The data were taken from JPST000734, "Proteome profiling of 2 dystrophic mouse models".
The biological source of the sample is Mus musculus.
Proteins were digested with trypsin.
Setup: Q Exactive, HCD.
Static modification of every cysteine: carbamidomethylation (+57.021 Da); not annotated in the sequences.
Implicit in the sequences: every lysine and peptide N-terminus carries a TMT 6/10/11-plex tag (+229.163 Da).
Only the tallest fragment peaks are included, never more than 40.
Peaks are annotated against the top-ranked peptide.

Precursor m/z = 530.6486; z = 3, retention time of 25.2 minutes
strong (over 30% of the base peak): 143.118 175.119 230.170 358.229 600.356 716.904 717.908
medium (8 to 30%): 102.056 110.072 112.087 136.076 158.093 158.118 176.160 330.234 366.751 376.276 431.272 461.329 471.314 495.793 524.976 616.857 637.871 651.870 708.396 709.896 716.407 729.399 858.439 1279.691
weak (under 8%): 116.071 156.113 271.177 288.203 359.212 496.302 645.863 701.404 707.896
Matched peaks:
- 175.119: y1
- 288.203: y2
- 366.751: y4++
- 431.272: y5++
- 495.793: y6++
- 616.857: y8++
- 358.229: b1
- 600.356: b3
- 729.399: b4
- 858.439: b5
- 651.870: b7++
- 158.093: y1-NH3
- 271.177: y2-NH3
- 330.234: a1
- 701.404: a4
- 524.976: parent-NH3+++
- 102.056: immonium E
- 112.087: immonium R-NH3
- 230.170: cleaved tag
Matches:
#1 QELEESKIR | medium
#2 QLEEESKIR | very low